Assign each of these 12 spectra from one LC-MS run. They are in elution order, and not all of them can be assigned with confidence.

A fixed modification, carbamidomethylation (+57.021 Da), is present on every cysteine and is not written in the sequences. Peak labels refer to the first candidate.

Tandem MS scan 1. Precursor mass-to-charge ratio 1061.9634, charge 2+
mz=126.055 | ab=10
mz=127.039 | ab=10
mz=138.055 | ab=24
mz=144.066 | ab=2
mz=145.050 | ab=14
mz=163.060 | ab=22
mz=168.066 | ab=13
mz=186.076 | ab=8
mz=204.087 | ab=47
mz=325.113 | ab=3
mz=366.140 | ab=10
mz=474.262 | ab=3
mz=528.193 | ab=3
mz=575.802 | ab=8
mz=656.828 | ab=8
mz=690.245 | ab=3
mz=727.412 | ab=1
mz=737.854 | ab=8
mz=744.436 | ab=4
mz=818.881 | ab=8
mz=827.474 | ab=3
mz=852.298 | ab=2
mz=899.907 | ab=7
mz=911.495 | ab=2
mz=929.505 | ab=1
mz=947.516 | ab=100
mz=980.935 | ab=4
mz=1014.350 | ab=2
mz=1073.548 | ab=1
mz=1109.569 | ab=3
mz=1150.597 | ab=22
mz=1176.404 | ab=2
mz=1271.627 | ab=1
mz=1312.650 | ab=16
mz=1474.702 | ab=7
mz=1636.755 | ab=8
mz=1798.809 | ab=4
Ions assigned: -
Top hit: no reliable match

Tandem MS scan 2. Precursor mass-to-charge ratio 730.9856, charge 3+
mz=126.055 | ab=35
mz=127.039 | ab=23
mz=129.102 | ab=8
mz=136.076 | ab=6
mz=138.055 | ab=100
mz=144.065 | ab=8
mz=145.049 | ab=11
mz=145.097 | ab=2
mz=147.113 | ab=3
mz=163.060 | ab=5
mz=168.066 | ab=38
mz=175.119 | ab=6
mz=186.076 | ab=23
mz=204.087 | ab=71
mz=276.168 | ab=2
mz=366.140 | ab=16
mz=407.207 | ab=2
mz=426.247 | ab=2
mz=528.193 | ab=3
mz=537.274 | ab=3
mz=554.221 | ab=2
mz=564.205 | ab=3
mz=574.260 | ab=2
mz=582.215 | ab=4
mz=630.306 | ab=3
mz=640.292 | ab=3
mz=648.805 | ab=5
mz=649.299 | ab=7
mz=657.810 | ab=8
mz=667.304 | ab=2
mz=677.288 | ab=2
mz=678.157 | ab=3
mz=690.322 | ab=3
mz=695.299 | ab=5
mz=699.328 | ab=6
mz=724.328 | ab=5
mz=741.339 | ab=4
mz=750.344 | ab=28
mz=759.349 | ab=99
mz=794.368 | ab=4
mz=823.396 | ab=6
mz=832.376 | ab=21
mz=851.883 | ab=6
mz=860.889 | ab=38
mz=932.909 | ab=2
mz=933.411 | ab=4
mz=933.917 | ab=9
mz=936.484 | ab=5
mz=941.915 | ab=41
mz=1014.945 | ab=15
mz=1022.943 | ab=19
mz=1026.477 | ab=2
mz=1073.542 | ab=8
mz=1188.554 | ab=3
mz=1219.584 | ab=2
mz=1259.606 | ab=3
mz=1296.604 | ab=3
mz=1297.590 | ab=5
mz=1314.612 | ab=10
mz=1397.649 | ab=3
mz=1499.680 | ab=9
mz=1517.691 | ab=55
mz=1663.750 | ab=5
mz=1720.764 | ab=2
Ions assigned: 138.06 HexNAc fragment oxonium, 144.07 HexNAc fragment oxonium, 168.07 HexNAc-2H2O oxonium, 175.12 y1, 186.08 HexNAc-H2O oxonium, 204.09 HexNAc oxonium, 276.17 y2, 366.14 HexHexNAc oxonium, 407.21 y3, 528.19 Hex2HexNAc oxonium, 554.22 a5, 564.21 b5-H2O, 574.26 Y2^3, 582.22 b5, 657.81 Y0^2, 667.30 a6, 677.29 b6-H2O, 695.30 b6, 759.35 Y1^2, 794.37 b7, 832.38 Y1+Fuc^2, 860.89 Y2^2, 933.92 Y2+Fuc^2, 941.92 Y3^2, 1022.94 Y4^2, 1314.61 Y0, 1517.69 Y1, 1663.75 Y1+Fuc, 1720.76 Y2
Top hit: EEADHLVN(HexNAc2Hex2Fuc1)MTR 0.90

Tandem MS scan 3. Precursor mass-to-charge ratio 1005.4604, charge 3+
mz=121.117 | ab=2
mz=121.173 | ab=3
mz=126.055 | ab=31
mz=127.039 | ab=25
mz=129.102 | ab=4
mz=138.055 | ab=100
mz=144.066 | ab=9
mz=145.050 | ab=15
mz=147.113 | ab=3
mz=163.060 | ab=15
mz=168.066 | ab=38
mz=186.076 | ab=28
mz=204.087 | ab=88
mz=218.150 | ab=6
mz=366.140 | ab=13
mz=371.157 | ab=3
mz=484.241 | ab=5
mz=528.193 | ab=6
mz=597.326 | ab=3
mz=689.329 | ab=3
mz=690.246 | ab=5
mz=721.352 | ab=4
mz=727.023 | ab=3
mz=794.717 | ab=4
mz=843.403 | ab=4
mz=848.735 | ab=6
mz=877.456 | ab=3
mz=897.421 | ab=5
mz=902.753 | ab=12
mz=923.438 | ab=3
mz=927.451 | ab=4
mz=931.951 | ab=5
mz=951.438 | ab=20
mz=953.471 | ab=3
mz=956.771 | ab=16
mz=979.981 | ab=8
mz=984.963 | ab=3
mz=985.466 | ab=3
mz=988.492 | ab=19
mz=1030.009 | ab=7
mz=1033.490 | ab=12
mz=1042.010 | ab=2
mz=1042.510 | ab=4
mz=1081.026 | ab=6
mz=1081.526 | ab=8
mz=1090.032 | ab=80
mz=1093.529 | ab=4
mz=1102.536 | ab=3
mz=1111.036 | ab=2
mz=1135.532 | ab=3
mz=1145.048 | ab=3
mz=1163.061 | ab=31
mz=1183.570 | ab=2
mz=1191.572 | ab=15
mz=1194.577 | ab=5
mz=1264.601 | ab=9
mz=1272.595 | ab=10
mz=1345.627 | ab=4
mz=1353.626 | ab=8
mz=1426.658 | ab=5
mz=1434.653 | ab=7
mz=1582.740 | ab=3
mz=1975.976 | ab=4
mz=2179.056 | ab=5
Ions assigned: 129.10 y1-H2O, 138.06 HexNAc fragment oxonium, 144.07 HexNAc fragment oxonium, 147.11 y1, 168.07 HexNAc-2H2O oxonium, 186.08 HexNAc-H2O oxonium, 204.09 HexNAc oxonium, 218.15 y2, 366.14 HexHexNAc oxonium, 371.16 int PDSA, 484.24 b5, 528.19 Hex2HexNAc oxonium, 597.33 b6, 721.35 y6, 727.02 Y1^3, 794.72 Y2^3, 843.40 Y2+Fuc^3, 848.74 Y3^3, 877.46 y7, 902.75 Y4^3, 923.44 y17-NH3^2, 931.95 y17^2, 956.77 Y5^3, 988.49 y8-H2O, 1081.53 b11-H2O, 1090.03 Y1^2, 1093.53 y9, 1163.06 Y1+Fuc^2, 1191.57 Y2^2, 1194.58 y10, 1264.60 Y2+Fuc^2, 1272.60 Y3^2, 1353.63 Y4^2, 1434.65 Y5^2, 1975.98 Y0, 2179.06 Y1
Top hit: IPDSAIN(HexNAc2Hex3Fuc1)ATSERPNYEAK 0.90

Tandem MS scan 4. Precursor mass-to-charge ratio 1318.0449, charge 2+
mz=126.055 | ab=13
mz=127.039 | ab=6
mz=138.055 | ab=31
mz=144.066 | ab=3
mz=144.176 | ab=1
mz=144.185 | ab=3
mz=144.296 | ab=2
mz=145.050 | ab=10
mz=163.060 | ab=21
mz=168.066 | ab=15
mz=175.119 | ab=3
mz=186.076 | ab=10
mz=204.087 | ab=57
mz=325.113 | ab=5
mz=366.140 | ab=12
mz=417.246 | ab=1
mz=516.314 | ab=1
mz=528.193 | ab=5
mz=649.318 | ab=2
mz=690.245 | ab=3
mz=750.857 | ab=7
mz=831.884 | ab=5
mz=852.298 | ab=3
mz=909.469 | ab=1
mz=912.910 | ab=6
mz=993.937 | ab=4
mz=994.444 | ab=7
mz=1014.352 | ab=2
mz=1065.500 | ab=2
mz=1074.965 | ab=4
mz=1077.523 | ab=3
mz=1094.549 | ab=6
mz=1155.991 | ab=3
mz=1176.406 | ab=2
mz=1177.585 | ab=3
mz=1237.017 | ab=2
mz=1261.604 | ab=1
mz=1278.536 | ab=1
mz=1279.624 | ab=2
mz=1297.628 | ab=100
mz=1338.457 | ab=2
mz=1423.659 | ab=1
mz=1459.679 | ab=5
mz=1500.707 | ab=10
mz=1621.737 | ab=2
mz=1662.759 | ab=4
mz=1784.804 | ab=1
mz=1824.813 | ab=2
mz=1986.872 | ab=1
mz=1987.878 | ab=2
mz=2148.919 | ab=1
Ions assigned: 138.06 HexNAc fragment oxonium, 144.07 HexNAc fragment oxonium, 168.07 HexNAc-2H2O oxonium, 175.12 y1, 186.08 HexNAc-H2O oxonium, 204.09 HexNAc oxonium, 366.14 HexHexNAc oxonium, 417.25 y3, 516.31 y4, 528.19 Hex2HexNAc oxonium, 649.32 Y1^2, 750.86 Y2^2, 831.88 Y3^2, 909.47 y7, 912.91 Y4^2, 993.94 Y5^2, 994.44 Y5^2 M+1, 1094.55 Y0, 1297.63 Y1, 1500.71 Y2, 1662.76 Y3, 1824.81 Y4, 1986.87 Y5, 1987.88 Y5 M+1
Top hit: AN(HexNAc2Hex7)YTEVIER 0.90

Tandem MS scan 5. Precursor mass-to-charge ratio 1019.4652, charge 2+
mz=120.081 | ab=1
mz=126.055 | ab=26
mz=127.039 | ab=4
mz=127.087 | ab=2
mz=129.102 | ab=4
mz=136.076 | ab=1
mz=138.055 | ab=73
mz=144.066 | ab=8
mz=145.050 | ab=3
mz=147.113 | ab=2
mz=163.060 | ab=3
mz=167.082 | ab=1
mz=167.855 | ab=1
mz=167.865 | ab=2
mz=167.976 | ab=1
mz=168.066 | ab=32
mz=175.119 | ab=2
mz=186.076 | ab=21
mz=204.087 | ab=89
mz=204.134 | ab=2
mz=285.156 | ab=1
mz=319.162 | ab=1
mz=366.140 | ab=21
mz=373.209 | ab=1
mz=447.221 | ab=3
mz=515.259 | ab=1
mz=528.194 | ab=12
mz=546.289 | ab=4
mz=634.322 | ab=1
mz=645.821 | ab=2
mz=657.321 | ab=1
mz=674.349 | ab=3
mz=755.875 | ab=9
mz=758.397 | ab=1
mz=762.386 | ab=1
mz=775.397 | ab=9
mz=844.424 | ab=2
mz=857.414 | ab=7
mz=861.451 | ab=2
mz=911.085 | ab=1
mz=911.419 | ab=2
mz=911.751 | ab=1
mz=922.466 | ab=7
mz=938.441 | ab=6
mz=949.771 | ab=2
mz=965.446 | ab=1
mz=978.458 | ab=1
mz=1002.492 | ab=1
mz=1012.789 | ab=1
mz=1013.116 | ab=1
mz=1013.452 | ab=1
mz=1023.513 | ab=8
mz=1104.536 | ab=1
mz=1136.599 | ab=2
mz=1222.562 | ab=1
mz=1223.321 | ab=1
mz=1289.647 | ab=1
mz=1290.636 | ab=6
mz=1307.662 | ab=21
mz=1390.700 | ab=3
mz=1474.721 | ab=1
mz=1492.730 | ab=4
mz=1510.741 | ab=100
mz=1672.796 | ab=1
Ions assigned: 120.08 F immonium, 129.10 y1-H2O, 138.06 HexNAc fragment oxonium, 144.07 HexNAc fragment oxonium, 147.11 y1, 168.07 HexNAc-2H2O oxonium, 186.08 HexNAc-H2O oxonium, 204.09 HexNAc oxonium, 204.13 y2, 285.16 b3, 319.16 y3, 366.14 HexHexNAc oxonium, 447.22 y4, 515.26 b5-H2O, 528.19 Hex2HexNAc oxonium, 546.29 y5, 634.32 b6, 657.32 y6-NH3, 674.35 y6, 755.88 Y1^2, 762.39 b7, 775.40 y7, 844.42 b8-NH3, 857.41 Y2^2, 861.45 b8, 922.47 y8, 938.44 Y3^2, 1023.51 y9, 1104.54 b10, 1136.60 y10, 1307.66 Y0, 1510.74 Y1
Top hit: GN(HexNAc2Hex2)ITFTQVQDGK 0.90

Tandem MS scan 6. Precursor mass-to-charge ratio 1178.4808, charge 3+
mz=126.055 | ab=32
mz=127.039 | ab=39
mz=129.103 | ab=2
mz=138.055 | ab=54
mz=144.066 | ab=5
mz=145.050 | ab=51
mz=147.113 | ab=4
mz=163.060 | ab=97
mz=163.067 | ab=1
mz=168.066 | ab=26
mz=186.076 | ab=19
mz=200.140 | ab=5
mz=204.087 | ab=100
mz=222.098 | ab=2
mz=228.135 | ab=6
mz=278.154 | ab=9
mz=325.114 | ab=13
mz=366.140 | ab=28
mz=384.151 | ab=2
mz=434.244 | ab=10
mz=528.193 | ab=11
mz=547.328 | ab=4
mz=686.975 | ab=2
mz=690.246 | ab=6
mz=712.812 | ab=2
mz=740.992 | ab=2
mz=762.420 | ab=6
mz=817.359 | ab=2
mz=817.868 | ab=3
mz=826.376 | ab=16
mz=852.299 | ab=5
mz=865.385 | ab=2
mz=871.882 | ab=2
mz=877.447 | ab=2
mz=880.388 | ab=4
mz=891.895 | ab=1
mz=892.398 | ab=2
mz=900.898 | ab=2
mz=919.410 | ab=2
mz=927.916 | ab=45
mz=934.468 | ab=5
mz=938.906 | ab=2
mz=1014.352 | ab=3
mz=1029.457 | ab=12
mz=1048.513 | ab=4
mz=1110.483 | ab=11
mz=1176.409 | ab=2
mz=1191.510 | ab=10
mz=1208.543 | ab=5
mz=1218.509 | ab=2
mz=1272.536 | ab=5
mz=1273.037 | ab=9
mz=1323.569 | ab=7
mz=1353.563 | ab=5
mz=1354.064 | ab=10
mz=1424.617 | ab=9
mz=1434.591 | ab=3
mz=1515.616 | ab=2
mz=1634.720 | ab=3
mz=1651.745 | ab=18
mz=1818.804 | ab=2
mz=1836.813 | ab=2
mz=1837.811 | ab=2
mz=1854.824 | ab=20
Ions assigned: 129.10 y1-H2O, 138.06 HexNAc fragment oxonium, 144.07 HexNAc fragment oxonium, 147.11 y1, 168.07 HexNAc-2H2O oxonium, 186.08 HexNAc-H2O oxonium, 200.14 a2, 204.09 HexNAc oxonium, 228.14 b2, 278.15 y2, 366.14 HexHexNAc oxonium, 434.24 y4, 528.19 Hex2HexNAc oxonium, 547.33 y5, 712.81 y13^2, 762.42 y7, 826.38 Y0^2, 877.45 y8, 927.92 Y1^2, 934.47 y9, 1029.46 Y2^2, 1048.51 y10, 1110.48 Y3^2, 1191.51 y11-NH3, 1208.54 y11, 1218.51 b11, 1272.54 Y5^2, 1273.04 Y5^2 M+1, 1323.57 y12, 1424.62 y13, 1651.75 Y0, 1854.82 Y1
Top hit: NLTDCNGDSQIGVMK plus an N-glycan near 1882 Da; its composition is open 0.90

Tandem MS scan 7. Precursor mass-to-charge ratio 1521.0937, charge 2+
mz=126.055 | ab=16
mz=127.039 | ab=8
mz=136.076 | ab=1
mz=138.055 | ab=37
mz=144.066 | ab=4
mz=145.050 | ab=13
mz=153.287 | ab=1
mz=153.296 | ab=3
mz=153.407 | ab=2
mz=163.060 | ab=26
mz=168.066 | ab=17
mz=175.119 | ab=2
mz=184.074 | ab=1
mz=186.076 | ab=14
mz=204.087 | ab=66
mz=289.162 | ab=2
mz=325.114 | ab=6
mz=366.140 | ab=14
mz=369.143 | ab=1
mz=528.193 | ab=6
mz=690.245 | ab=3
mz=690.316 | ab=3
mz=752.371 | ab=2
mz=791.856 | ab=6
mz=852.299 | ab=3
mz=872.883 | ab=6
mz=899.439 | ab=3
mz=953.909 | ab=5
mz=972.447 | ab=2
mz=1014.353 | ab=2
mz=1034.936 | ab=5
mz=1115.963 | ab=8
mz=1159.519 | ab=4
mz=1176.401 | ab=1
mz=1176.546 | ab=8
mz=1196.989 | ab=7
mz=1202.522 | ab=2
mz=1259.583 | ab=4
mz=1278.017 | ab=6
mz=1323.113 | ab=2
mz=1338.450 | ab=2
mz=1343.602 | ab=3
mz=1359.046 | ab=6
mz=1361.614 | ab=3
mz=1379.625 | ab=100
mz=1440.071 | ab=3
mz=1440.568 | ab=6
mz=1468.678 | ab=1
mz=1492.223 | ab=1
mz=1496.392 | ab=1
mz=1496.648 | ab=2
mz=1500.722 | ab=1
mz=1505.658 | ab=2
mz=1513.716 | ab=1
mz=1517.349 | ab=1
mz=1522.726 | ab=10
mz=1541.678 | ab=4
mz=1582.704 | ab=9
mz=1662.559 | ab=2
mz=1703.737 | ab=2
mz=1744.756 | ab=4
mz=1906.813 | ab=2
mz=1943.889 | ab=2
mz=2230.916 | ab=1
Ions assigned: 136.08 Y immonium, 138.06 HexNAc fragment oxonium, 144.07 HexNAc fragment oxonium, 168.07 HexNAc-2H2O oxonium, 175.12 y1, 186.08 HexNAc-H2O oxonium, 204.09 HexNAc oxonium, 289.16 y2, 366.14 HexHexNAc oxonium, 528.19 Hex2HexNAc oxonium, 690.32 Y1^2, 752.37 y6, 791.86 Y2^2, 872.88 Y3^2, 899.44 y7, 953.91 Y4^2, 1034.94 Y5^2, 1176.55 Y0, 1379.63 Y1, 1582.70 Y2, 1744.76 Y3, 1906.81 Y4
Top hit: YN(HexNAc2Hex9)FSNYVNR 0.90

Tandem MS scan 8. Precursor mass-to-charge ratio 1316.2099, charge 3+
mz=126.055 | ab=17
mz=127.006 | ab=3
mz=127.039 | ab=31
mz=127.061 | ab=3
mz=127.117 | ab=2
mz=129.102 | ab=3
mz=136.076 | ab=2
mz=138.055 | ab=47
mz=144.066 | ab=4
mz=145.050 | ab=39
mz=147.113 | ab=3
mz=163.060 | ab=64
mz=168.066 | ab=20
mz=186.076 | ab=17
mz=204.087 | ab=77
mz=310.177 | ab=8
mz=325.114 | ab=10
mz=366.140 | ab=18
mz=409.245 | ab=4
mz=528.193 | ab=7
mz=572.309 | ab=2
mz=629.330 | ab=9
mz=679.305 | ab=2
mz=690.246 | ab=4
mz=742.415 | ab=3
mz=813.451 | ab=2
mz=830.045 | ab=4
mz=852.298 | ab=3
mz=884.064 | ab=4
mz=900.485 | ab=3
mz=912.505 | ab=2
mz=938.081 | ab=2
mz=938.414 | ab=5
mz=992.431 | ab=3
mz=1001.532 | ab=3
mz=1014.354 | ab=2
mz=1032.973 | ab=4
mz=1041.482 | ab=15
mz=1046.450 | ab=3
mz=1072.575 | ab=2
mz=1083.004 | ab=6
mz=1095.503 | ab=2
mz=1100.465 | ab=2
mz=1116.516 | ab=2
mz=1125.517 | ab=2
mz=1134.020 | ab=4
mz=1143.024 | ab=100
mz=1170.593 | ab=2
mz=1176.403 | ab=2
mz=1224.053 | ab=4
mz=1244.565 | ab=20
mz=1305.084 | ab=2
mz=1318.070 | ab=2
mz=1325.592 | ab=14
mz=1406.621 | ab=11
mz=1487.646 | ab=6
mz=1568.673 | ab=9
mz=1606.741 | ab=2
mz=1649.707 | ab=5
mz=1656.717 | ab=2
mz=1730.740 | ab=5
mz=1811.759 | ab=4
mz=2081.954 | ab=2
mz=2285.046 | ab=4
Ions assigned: 129.10 y1-H2O, 136.08 Y immonium, 138.06 HexNAc fragment oxonium, 144.07 HexNAc fragment oxonium, 147.11 y1, 168.07 HexNAc-2H2O oxonium, 186.08 HexNAc-H2O oxonium, 204.09 HexNAc oxonium, 310.18 y2, 366.14 HexHexNAc oxonium, 409.25 y3, 528.19 Hex2HexNAc oxonium, 572.31 y4, 629.33 y5, 679.31 b6, 742.42 y6, 813.45 y7, 830.05 Y2^3, 884.06 Y3^3, 900.49 y8, 938.08 Y4^3, 938.41 Y4^3 M+1, 1001.53 y9, 1041.48 Y0^2, 1072.58 y10, 1143.02 Y1^2, 1244.57 Y2^2, 1325.59 Y3^2, 1406.62 Y4^2, 1487.65 Y5^2, 2081.95 Y0, 2285.05 Y1
Top hit: KDTGNYGCN(HexNAc2Hex9)ATSAIGYVYK 0.90

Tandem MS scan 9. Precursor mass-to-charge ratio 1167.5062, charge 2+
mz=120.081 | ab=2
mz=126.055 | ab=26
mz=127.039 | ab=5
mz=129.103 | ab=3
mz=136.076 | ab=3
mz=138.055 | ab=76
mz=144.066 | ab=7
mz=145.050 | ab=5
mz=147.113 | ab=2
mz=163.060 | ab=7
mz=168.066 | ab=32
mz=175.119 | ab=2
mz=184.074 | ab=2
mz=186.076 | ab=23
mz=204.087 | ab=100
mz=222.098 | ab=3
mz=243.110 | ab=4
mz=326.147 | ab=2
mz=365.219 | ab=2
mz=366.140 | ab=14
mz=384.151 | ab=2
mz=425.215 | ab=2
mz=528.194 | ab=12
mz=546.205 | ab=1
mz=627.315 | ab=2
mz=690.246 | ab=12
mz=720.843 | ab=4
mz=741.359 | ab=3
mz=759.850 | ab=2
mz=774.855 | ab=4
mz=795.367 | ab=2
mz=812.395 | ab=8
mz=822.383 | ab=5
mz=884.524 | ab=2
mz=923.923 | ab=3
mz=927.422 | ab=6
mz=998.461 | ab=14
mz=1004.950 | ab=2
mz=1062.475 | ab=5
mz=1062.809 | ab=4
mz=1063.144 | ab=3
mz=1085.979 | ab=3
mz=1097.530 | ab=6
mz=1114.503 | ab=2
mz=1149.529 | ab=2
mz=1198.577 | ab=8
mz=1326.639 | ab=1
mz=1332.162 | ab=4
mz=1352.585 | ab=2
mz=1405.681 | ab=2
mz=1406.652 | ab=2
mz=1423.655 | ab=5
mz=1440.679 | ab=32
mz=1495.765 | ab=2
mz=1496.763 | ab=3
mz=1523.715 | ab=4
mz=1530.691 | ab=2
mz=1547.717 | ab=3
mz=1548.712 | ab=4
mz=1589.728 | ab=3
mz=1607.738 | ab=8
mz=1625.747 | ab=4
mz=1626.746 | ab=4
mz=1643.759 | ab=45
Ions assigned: 120.08 F immonium, 129.10 y1-H2O, 138.06 HexNAc fragment oxonium, 144.07 HexNAc fragment oxonium, 147.11 y1, 168.07 HexNAc-2H2O oxonium, 186.08 HexNAc-H2O oxonium, 204.09 HexNAc oxonium, 243.11 b2, 326.15 b3-H2O, 365.22 y3, 366.14 HexHexNAc oxonium, 425.22 b4-H2O, 528.19 Hex2HexNAc oxonium, 627.32 y5, 720.84 Y0^2, 741.36 y6, 795.37 y7-NH3, 812.40 y7, 822.38 Y1^2, 923.92 Y2^2, 927.42 y8, 998.46 y9, 1004.95 Y3^2, 1085.98 Y4^2, 1097.53 y10, 1198.58 y11, 1326.64 y12, 1440.68 Y0, 1643.76 Y1
Top hit: N(HexNAc2Hex3)QTVADANFDAFK as its M+1 isotope 0.90

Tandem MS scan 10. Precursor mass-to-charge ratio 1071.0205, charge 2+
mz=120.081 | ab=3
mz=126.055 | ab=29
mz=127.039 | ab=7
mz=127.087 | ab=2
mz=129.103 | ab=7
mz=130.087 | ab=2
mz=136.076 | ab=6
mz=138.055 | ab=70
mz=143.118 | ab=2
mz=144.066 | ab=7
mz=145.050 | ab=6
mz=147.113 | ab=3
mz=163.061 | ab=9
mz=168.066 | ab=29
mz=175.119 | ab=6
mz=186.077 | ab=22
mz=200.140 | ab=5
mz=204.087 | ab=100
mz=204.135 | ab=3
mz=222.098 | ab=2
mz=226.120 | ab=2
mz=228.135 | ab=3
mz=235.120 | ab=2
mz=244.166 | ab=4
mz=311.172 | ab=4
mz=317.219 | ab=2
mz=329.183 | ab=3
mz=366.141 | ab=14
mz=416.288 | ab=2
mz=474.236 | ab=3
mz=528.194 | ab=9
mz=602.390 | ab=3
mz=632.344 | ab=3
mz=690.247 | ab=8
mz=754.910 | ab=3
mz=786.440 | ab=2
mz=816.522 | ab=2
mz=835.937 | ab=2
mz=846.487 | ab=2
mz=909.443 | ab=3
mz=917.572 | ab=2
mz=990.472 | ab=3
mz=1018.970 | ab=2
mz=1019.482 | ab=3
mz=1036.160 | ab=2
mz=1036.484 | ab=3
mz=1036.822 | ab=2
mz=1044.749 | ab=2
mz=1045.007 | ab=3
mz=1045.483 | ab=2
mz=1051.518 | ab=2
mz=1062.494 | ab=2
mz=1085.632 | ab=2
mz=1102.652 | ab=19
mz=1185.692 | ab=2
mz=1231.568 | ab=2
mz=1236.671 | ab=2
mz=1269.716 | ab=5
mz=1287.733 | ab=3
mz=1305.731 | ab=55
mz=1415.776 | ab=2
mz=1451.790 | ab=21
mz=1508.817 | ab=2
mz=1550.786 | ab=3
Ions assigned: 129.10 y1-H2O, 130.09 y1-NH3, 138.06 HexNAc fragment oxonium, 144.07 HexNAc fragment oxonium, 147.11 y1, 168.07 HexNAc-2H2O oxonium, 186.08 HexNAc-H2O oxonium, 204.09 HexNAc oxonium, 204.14 y2, 317.22 y3, 366.14 HexHexNAc oxonium, 416.29 y4, 528.19 Hex2HexNAc oxonium, 602.39 y6, 754.91 Y2^2, 786.44 b8, 816.52 y8, 835.94 Y3^2, 917.57 y9, 1102.65 Y0, 1305.73 Y1, 1451.79 Y1+Fuc, 1508.82 Y2
Top hit: N(HexNAc2Hex3Fuc1)ATTLSVVLGK 0.90

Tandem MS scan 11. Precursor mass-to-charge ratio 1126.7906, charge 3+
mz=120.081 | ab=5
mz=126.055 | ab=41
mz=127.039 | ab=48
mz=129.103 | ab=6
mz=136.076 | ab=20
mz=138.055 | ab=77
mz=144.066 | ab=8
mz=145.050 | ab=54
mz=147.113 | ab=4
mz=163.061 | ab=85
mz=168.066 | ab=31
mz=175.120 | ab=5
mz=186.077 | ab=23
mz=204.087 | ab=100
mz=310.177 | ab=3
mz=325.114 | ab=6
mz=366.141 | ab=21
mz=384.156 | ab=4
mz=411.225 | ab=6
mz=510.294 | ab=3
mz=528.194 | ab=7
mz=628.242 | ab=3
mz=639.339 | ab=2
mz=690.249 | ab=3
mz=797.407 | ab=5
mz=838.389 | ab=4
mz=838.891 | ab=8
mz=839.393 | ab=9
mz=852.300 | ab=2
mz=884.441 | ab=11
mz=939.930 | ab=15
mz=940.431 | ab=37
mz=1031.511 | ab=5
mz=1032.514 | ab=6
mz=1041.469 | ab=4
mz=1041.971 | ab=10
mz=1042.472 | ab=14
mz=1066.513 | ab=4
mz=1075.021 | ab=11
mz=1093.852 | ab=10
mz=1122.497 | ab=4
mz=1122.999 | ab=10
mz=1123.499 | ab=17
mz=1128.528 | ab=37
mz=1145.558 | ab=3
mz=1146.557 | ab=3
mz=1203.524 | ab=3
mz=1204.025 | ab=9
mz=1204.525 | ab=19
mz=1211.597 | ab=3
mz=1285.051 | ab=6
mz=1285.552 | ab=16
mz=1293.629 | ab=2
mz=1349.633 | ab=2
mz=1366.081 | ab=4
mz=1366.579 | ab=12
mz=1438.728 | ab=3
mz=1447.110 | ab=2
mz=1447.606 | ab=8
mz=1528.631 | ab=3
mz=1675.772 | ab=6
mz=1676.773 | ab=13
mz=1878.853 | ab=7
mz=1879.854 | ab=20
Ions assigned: 120.08 F immonium, 129.10 y1-H2O, 136.08 Y immonium, 138.06 HexNAc fragment oxonium, 144.07 HexNAc fragment oxonium, 147.11 y1, 168.07 HexNAc-2H2O oxonium, 186.08 HexNAc-H2O oxonium, 204.09 HexNAc oxonium, 310.18 y2, 366.14 HexHexNAc oxonium, 384.16 b3, 411.23 y3, 510.29 y4, 528.19 Hex2HexNAc oxonium, 628.24 b5-NH3, 639.34 y5, 797.41 y7, 838.39 Y0^2, 838.89 Y0^2 M+1, 839.39 Y0^2 M+2, 884.44 y8, 939.93 Y1^2, 1031.51 y9, 1032.51 y9 M+1, 1041.47 Y2^2, 1122.50 Y3^2, 1123.00 Y3^2 M+1, 1123.50 Y3^2 M+2, 1128.53 y10-NH3, 1145.56 y10, 1146.56 y10 M+1, 1203.52 Y4^2, 1675.77 Y0, 1878.85 Y1
Top hit: YGYFN(HexNAc2Hex8)FSSAEVTYK 0.90

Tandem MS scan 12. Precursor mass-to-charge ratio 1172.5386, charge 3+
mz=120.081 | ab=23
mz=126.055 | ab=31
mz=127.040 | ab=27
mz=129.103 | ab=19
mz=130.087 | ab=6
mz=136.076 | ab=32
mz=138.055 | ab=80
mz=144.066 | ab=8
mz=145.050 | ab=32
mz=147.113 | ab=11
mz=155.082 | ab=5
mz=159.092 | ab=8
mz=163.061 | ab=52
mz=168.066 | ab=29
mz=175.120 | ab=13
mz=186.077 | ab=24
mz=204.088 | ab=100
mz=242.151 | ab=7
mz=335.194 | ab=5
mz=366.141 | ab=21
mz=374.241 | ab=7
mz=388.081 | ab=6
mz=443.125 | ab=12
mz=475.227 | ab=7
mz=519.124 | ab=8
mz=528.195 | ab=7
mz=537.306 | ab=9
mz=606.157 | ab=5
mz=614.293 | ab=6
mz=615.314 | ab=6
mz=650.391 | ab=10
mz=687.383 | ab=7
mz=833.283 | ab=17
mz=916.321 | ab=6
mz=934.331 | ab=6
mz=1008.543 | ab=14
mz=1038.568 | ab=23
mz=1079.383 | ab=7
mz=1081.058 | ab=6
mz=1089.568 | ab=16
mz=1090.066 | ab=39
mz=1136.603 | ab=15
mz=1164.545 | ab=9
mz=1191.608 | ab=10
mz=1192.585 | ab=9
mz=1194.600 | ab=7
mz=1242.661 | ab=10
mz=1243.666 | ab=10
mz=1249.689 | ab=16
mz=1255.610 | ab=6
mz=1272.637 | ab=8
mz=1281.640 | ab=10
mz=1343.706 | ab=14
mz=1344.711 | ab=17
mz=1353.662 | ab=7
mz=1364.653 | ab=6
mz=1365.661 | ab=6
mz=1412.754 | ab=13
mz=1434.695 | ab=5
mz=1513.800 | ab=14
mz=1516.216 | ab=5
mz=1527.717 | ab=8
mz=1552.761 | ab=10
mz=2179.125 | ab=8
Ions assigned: -
Top hit: no confident match

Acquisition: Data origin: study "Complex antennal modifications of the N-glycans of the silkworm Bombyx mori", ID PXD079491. Taxonomy: Bombyx mori. Experimental condition: extract: HILIC glycopeptide enrichment, trypsin in-solution digest. Enzyme used for proteolysis: trypsin. The spectra come from Q Exactive HF, and fragmentation was by HCD.